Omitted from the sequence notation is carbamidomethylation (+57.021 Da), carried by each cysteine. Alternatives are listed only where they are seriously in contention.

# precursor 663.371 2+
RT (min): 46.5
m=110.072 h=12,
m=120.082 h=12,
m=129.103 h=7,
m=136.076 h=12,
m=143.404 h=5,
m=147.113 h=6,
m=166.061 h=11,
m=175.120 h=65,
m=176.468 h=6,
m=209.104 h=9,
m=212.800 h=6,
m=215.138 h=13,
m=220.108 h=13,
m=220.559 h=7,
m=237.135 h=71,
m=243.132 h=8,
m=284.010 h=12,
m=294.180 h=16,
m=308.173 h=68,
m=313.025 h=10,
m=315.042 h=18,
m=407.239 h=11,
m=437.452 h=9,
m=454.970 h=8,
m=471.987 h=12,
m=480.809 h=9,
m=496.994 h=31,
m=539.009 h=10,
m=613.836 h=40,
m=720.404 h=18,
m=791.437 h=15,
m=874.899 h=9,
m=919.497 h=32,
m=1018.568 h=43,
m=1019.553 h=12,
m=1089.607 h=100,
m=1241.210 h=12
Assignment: VHAVQAGIFVER - firm, 99%
Modifications: none
Elemental formula: C60H96N18O16
Calculated mass: 1324.7252 Da
Matched intensity: 66%
Cleavages seen: 7 of 11
Measured neutral mass: 1324.727 Da
Order not shown by the fragments: G7-E11
Fragment annotation: 110.072 -> imm. H | 120.082 -> imm. F | 175.120 -> y1 | 209.104 -> internal HA | 237.135 -> b2 | 308.173 -> b3 | 407.239 -> b4 | 613.836 -> y11++ | 720.404 -> y6 | 791.437 -> y7 | 919.497 -> y8 | 1018.568 -> y9 | 1089.607 -> y10

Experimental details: The sample analysed here came from Homo sapiens. The peptide ions were fragmented by HCD.